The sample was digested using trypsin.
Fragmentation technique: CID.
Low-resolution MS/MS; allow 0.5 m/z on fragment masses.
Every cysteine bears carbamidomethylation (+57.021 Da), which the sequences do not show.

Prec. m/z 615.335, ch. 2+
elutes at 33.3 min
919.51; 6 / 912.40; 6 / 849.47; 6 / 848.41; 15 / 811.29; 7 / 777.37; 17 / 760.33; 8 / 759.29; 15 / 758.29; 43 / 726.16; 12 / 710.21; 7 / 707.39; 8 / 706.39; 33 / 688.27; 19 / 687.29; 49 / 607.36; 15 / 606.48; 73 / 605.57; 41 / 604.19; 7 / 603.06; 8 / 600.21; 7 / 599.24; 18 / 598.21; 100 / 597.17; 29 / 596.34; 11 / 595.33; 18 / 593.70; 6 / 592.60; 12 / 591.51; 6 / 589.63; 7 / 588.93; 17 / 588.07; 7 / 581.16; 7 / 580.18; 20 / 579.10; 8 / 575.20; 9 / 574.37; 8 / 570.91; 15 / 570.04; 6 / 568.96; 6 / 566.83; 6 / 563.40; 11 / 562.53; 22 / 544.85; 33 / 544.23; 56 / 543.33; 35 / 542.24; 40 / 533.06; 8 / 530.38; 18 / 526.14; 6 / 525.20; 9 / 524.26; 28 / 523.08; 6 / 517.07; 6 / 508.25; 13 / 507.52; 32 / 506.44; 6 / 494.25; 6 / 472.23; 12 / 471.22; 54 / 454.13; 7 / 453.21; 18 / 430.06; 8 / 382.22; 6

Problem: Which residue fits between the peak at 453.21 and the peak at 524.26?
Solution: The residue matching the gap of 71.05 is alanine (A), residue mass 71.04.

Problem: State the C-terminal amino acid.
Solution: Arginine, written R.

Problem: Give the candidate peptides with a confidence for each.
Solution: AAPAAAAYPAVTR, probability 98%

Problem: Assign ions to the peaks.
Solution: 606.48 is precursor-18^2; 544.23 is y_11^2; 687.29 is b_8; 543.33 is y_5; 706.39 is y_6; 524.26 is b_7; 688.27 is b_8 13C; 453.21 is b_6; 777.37 is y_7; 848.41 is y_8; 525.20 is b_7 13C; 707.39 is y_6 13C; 454.13 is b_6 13C; 849.47 is y_8 13C; 919.51 is y_9; 382.22 is b_5

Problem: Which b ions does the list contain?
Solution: b5, b6, b7 and b8.

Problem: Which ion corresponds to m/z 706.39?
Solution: Ion y_6 is the peak at m/z 706.39: the last 6 residues (YPAVTR), charge 1+.